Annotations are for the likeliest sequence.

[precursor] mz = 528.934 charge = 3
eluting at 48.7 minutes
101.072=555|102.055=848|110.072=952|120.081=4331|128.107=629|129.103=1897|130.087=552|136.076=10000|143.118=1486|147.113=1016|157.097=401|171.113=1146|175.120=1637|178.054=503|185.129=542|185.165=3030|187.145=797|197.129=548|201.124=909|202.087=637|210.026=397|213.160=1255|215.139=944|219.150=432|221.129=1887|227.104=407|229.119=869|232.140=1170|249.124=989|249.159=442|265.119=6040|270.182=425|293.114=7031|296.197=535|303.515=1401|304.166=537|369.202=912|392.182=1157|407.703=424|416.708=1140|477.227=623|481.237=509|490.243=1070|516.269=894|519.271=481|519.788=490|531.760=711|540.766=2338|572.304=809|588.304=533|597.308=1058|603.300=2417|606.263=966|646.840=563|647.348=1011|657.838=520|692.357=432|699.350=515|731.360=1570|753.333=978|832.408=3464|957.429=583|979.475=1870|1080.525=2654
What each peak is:
* 175.120 = y1 +R
* 232.140 = y2 +G
* 369.202 = y3 +H
* 516.269 = y4 +F
* 603.300 = y5 +S
* 731.360 = y6 +Q
* 832.408 = y7 +T
* 416.708 = y7^2
* 979.475 = y8 +F
* 490.243 = y8^2
* 1080.525 = y9 +T
* 540.766 = y9^2
* 597.308 = y10^2 +I
* 646.840 = y11^2 +V
* 293.114 = b2 +YE
* 392.182 = b3 +V
* 407.703 = y7-H2O^2
* 481.237 = y8-H2O^2
* 531.760 = y9-H2O^2
* 588.304 = b5-H2O
* 265.119 = a2
* 185.165 = internal VI-CO
* 187.145 = internal IT-CO
* 197.129 = internal IT-H2O
* 201.124 = internal EV-CO
* 213.160 = internal VI
* 215.139 = internal IT
* 221.129 = internal TF-CO
* 229.119 = internal EV
* 249.124 = internal TF
* 101.072 = Q immonium
* 102.055 = E immonium
* 110.072 = H immonium
* 120.081 = F immonium
* 136.076 = Y immonium
Candidate: YEVITFTQSFHGR, high
Chemical formula: C73H105N19O21; Theoretical neutral mass: 1583.7732 Da; Explained intensity: 76%; Bond coverage: 11 of 12; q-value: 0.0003; Protein match: Acetylornithine aminotransferase (argD, A0ABT6TVM3); Protein positions: 119-131; Order not fixed by the main ion series: Y1-E2

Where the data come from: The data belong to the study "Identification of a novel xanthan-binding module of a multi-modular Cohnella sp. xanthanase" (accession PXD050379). Material from Cohnella sp. was analysed. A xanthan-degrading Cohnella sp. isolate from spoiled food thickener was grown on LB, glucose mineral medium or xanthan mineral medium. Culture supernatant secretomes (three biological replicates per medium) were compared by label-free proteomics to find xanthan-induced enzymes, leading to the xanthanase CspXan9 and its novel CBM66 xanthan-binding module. Sample conditions: strain: 56 VKM B-36720; genome: JAZDQE000000000; material: culture supernatant (secretome); extract: in-gel tryptic digest. Protein cleavage by trypsin. Acquisition details: instrument Q Exactive HF, fragmentation HCD.